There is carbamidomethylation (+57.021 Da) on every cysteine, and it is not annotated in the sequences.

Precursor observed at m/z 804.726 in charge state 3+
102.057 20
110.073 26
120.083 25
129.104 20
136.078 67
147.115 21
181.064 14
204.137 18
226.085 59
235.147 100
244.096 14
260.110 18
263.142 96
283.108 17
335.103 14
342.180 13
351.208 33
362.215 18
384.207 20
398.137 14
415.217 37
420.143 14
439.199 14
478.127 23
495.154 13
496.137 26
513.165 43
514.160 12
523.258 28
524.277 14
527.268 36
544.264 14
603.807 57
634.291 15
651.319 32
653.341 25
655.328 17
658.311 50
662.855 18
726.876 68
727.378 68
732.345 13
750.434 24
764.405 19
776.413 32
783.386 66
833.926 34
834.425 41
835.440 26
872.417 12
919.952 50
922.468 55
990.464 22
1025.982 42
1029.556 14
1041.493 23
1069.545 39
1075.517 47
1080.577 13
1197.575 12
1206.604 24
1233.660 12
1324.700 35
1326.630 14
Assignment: VYVAANMVTHEGDEIGAGEFFR
Reliability: high
Formula: C107H158N28O34S
Calculated monoisotopic mass: 2411.1216 Da
Share of listed intensity explained: 30%
Backbone bonds with an ion: 8 of 21
Residues the ladder does not order: V1-Y2, A5-T9, G12-I15, G16-A17, G18-R22
What each peak is: 655.328 [y5+]; 783.386 [y7+]; 1197.575 [y11+]; 1326.630 [y12+]; 732.345 [y13++]; 990.464 [y18++]; 1025.982 [y19++]; 1075.517 [y20++]; 263.142 [b2+]; 362.215 [b3+]; 235.147 [a2+]; 102.057 [immonium E]; 110.073 [immonium H]; 120.083 [immonium F]; 136.078 [immonium Y]

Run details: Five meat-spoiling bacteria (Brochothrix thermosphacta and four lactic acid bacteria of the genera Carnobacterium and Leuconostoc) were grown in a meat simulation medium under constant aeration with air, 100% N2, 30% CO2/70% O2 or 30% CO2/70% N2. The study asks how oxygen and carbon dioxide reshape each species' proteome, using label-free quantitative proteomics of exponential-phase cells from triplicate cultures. Sample conditions: material: bacterial cells; medium: meat simulation medium; time: exponential growth phase. enzyme=trypsin. These are HCD spectra acquired on Q Exactive HF-X.